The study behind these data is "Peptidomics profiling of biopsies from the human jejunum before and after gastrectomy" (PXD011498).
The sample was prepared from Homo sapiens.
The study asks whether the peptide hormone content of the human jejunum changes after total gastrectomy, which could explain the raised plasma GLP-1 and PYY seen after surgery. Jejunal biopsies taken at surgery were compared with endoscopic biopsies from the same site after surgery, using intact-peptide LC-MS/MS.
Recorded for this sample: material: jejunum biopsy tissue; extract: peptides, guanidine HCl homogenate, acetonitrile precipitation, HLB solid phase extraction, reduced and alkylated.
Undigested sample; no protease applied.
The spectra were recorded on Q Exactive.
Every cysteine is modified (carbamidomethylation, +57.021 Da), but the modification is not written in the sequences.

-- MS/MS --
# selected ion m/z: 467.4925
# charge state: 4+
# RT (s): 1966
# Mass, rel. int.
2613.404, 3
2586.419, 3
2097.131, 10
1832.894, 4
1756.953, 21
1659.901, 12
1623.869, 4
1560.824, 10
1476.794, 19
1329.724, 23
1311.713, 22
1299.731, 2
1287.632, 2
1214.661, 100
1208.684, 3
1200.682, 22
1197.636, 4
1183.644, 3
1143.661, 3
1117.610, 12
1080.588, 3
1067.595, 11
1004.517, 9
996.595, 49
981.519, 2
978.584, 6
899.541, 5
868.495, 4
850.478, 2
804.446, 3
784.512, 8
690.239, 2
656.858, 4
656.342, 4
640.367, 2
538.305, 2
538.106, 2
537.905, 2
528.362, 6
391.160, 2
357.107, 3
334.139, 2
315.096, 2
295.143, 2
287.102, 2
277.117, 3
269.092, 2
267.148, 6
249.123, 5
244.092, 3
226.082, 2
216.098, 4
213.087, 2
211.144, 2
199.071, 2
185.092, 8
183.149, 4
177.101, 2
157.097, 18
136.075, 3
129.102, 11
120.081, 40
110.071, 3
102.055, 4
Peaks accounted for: immonium E = 102.06 | immonium F = 120.08 | y1-H2O = 129.10 | int. PD-CO = 185.09 | int. PD = 213.09 | a2 = 216.10 | b2-H2O = 226.08 | b2 = 244.09 | int. EF-CO = 249.12 | int. FF-CO = 267.15 | int. EF = 277.12 | int. FF = 295.14 | int. FEG = 334.14 | b3 = 391.16 | y4 = 528.36 | y11-NH3++ = 656.86 | y6 = 784.51 | y7 = 899.54 | y8-H2O = 978.58 | y8 = 996.60 | y9 = 1143.66 | y10 = 1200.68 | y11-H2O = 1311.71 | y11 = 1329.72 | y12 = 1476.79 | y13 = 1623.87
Candidate sequences:
#1 NEFFEGFPDKQPRKK (0.99)
Molecular formula: C86H127N23O24
Calculated mass: 1865.9424 Da
Error: -0.8 ppm
Bonds covered: 9 of 14
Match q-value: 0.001
Source protein: Protein S100-A4 (S100A4, P26447)
Precursor neutral mass: 1865.941 Da
Residues the ladder does not order: N1-E2, K10-Q11, P12-K15